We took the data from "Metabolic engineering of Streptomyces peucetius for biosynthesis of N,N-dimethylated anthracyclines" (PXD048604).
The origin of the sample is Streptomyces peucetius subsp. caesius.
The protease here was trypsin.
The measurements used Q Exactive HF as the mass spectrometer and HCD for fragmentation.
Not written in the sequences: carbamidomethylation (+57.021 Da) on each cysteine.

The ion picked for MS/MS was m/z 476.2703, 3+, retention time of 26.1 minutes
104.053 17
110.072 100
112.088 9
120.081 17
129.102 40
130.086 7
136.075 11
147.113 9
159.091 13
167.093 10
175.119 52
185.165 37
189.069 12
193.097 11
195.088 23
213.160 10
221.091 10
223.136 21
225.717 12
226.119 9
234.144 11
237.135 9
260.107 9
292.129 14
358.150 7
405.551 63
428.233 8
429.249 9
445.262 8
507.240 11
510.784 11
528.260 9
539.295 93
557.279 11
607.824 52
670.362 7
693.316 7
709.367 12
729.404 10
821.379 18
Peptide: IVHGYAVIENRR (99%)
Mods: none | Elemental formula: C63H103N21O17 | Monoisotopic mass: 1425.7841 Da | Share of listed intensity explained: 72% | Cleavages seen: 6 of 11 | From protein: Thioesterase family protein (OGH68_27430, A0ABY6ICU6) | Location: 290-301 | Protein's organism: Streptomyces peucetius | Stretches of unproven order: I1-V2, A6-E9, N10-R11
Assignments:
104.053 17 unassigned
110.072 100 immonium H
112.088 9 immonium R-17
120.081 17 unassigned
129.102 40 unassigned
130.086 7 unassigned
136.075 11 immonium Y
147.113 9 unassigned
159.091 13 unassigned
167.093 10 internal-HG-28
175.119 52 y1
185.165 37 a2
189.069 12 unassigned
193.097 11 internal-GY-28
195.088 23 internal-HG
213.160 10 b2
221.091 10 internal-GY
223.136 21 y3^2+
225.717 12 unassigned
226.119 9 unassigned
234.144 11 unassigned
237.135 9 internal-VH
260.107 9 unassigned
292.129 14 internal-GYA
358.150 7 internal-HGY
405.551 63 y10^3+
428.233 8 y3-17
429.249 9 y7^2+
445.262 8 y3
507.240 11 unassigned
510.784 11 y8^2+
528.260 9 unassigned
539.295 93 y9^2+
557.279 11 y4-17
607.824 52 y10^2+
670.362 7 y5-17
693.316 7 unassigned
709.367 12 unassigned
729.404 10 unassigned
821.379 18 unassigned
Probable second peptide in the scan: MGAWSADSK/2 at m/z 476.71, with y1 147.113, b2 189.069, y2 234.144, b3 260.107, y5 507.240, y6 693.316, y8 821.379